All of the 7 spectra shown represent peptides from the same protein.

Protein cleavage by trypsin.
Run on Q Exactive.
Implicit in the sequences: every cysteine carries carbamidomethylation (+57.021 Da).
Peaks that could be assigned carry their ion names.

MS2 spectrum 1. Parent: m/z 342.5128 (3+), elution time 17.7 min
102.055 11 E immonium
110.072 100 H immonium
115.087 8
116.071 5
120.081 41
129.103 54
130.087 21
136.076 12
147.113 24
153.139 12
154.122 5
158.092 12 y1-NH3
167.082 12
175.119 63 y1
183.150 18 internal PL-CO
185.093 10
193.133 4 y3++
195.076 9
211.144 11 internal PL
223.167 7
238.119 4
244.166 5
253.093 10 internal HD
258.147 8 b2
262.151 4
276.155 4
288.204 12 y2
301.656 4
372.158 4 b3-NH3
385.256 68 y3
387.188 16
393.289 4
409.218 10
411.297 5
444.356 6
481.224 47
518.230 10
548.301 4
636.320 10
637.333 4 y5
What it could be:
1) KEMHDPLR, probability 0.99

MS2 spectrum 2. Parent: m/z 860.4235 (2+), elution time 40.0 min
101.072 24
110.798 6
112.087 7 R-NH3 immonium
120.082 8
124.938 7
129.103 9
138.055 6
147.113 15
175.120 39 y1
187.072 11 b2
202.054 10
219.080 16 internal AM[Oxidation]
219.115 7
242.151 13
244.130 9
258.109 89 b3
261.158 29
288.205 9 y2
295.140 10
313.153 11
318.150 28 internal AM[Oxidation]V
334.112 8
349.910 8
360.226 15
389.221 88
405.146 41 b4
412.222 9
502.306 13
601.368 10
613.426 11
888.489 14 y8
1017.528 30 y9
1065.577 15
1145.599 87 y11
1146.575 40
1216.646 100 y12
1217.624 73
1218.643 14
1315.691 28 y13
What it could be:
1) ADAM[Oxidation]VAGAENTTANVLR, probability 0.99

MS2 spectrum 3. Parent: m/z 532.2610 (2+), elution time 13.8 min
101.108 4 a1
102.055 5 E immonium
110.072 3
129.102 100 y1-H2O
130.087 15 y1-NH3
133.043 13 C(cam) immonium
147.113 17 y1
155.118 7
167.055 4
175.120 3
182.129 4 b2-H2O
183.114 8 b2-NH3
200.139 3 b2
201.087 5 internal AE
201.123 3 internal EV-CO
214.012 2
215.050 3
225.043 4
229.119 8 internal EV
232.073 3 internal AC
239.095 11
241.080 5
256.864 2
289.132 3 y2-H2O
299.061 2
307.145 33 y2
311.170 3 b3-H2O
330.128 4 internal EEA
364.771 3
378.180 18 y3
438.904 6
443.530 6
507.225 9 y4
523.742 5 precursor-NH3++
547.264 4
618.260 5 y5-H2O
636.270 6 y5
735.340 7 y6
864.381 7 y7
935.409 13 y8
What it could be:
1) KAEVEEACK, probability 0.99

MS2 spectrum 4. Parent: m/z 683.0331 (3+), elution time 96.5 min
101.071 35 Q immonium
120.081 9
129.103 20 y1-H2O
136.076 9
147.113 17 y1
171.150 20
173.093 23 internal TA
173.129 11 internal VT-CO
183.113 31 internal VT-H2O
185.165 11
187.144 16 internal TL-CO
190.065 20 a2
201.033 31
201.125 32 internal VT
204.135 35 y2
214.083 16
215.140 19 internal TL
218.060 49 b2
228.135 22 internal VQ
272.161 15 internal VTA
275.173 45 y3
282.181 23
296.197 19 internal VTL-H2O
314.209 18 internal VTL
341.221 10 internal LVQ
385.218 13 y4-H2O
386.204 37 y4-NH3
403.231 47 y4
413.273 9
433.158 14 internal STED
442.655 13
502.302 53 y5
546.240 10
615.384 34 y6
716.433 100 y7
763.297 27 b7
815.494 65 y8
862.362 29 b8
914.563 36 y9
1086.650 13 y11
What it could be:
1) GCSTEDIVVTAVVTLVQAGK, probability 0.99

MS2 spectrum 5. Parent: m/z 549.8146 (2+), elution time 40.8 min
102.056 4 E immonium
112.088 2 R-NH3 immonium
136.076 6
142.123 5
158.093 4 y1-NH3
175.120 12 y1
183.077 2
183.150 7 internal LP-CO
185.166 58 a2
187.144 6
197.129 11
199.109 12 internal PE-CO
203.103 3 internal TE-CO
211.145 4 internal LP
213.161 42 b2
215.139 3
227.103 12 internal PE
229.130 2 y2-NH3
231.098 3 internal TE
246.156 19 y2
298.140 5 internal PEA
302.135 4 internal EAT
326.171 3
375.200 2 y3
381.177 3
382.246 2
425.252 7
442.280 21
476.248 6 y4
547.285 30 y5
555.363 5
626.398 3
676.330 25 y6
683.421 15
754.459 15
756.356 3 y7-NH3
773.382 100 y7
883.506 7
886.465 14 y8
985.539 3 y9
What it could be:
1) LVLPEATEAR, probability 0.99
Likely interfering peptide: LTEAGAIPIGR, 2+, precursor 549.32. Ions: b2 215.139, y4 442.280, y5 555.363, y6 626.398, y7 683.421, y8 754.459, y9 883.506

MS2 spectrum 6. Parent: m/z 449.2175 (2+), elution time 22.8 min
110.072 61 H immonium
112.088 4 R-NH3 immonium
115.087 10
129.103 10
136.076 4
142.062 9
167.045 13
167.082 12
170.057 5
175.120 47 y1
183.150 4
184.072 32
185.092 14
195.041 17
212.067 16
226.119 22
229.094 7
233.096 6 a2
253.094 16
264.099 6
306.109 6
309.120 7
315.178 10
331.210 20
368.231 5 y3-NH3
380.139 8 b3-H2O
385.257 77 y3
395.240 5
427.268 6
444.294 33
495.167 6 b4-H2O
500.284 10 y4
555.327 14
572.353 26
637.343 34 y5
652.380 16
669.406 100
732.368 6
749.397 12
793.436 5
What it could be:
1) EMHDPLR, probability 0.99
Likely interfering peptide: NNPQLGVR, 2+, precursor 449.25. Ions: b2 229.094, y3 331.210, y4 444.294, y5 572.353, y6 669.406

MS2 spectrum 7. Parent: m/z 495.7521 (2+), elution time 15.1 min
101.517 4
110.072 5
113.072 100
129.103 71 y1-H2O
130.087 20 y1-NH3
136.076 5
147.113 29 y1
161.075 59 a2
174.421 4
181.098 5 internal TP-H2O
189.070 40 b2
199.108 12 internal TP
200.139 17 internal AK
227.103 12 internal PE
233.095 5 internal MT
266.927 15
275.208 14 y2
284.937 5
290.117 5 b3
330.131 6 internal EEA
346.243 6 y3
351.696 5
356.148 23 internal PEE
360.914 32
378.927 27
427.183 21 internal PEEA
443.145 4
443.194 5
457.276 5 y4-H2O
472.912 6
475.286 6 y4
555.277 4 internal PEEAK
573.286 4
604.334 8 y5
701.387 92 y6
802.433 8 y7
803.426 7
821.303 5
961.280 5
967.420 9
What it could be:
1) GMTPEEAKK, probability 0.99

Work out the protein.
Phosphate acetyltransferase (HMPREF9195_00377, A0AA87NUD3, Treponema medium).

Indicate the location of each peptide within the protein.
LVLPEATEAR (18-27), KAEVEEACK (50-58), GMTPEEAKK (93-101), KEMHDPLR (101-108), EMHDPLR (102-108), ADAMVAGAENTTANVLR (119-135), GCSTEDIVVTAVVTLVQAGK (315-334).

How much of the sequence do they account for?
The covered part amounts to 72 of 335 residues (21%).